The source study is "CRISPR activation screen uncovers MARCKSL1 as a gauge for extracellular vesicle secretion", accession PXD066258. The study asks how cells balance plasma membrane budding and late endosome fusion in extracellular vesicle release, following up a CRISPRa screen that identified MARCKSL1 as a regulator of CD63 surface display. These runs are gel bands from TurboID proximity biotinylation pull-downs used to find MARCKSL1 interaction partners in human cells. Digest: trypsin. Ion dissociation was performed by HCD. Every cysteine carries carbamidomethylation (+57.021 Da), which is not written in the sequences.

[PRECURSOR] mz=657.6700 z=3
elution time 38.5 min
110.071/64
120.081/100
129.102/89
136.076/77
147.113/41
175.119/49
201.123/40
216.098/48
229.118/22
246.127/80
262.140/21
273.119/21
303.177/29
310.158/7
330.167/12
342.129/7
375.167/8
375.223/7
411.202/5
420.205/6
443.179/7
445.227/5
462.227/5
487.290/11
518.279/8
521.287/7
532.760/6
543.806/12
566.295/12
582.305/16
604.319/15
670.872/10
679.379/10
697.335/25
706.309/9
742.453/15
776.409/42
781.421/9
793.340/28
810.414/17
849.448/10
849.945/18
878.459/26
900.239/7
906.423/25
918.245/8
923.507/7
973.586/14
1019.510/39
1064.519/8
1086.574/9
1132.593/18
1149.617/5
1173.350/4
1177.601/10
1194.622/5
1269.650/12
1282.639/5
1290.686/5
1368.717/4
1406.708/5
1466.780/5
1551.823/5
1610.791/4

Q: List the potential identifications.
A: CLTEVVHILLSSNSDQR (very strong, 99%)

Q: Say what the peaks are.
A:
- 246.127: a2
- 110.071: immonium H
- 175.119: y1
- 1019.510: y9
- 303.177: y2
- 793.340: y7
- 906.423: y8
- 1132.593: y10
- 849.945: y15 2+ M+1
- 330.167: TEV internal
- 1269.650: y11
- 849.448: y15 2+
- 706.309: y6
- 375.167: b3
- 420.205: b7 2+
- 411.202: b7-H2O 2+
- 1368.717: y12